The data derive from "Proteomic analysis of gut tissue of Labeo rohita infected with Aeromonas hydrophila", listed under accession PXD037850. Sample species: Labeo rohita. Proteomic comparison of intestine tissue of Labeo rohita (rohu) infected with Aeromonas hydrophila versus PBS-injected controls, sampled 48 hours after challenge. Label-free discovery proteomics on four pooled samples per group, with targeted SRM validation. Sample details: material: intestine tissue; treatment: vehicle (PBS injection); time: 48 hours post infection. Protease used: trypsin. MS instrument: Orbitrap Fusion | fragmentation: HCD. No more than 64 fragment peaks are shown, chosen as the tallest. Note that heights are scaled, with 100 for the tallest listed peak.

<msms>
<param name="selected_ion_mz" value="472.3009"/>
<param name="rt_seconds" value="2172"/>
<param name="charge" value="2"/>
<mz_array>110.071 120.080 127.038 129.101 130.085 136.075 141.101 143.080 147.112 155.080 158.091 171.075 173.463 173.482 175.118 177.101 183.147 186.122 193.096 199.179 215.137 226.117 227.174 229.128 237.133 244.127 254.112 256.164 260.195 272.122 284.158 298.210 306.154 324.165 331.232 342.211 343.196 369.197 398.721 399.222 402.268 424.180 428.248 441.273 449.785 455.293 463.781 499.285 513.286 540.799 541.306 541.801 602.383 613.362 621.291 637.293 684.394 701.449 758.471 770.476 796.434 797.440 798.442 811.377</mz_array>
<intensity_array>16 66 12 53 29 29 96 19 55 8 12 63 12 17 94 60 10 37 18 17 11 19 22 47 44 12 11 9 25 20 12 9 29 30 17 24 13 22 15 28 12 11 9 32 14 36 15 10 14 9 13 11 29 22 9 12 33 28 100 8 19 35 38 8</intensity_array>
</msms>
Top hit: (+57.02)-KGVSLAALK (0.75); or K(+57.02)GVSLAALK (0.15)
These differ only in where the modification sits.
Organism: Labeo rohita
Fragment assignments for the first candidate:
147.112	y1
260.195	y2
331.232	y3
402.268	y4
602.383	y6
701.449	y7
758.471	y8
186.122	b1
342.211	b3
613.362	b6
684.394	b7
129.101	y1-H2O
130.085	y1-NH3
226.117	b2-NH3
463.781	parent-NH3²⁺
244.127	internal-GVS
256.164	internal-LAA
343.196	internal-SLAA